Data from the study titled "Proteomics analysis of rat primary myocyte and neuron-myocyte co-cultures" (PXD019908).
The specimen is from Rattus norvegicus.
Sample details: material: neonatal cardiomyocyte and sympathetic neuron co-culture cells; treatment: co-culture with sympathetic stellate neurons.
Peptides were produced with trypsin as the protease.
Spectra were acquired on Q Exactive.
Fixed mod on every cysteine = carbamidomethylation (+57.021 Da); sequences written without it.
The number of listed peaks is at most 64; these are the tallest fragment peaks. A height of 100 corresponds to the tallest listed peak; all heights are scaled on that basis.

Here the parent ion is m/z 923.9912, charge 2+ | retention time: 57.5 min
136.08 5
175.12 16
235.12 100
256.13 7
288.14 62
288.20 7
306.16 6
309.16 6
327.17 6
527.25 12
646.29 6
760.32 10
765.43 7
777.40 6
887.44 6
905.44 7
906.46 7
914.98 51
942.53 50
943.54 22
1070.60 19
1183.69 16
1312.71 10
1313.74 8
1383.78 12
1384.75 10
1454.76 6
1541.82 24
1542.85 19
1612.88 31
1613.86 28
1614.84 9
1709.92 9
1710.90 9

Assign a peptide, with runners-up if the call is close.
HPASAAEIQPQTQVTLR (confident)

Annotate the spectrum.
- 235.12: b2
- 288.14: b3-H2O
- 914.98: prec-H2O++
- 942.53: y8
- 1612.88: y15
- 1541.82: y14
- 1070.60: y9
- 175.12: y1
- 1183.69: y10
- 527.25: PASAAE internal
- 1383.78: y12
- 1312.71: y11
- 1709.92: y16
- 256.13: PAS internal
- 905.44: b9
- 288.20: y2
- 777.40: b8
- 887.44: b9-H2O
- 327.17: PQT internal
- 306.16: b3
- 646.29: b7-H2O
- 309.16: PQT-H2O internal

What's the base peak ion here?
Ion b2 is the peak at m/z 235.12: the first 2 residues (HP), charge 1+.

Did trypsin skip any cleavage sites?
The peptide contains none.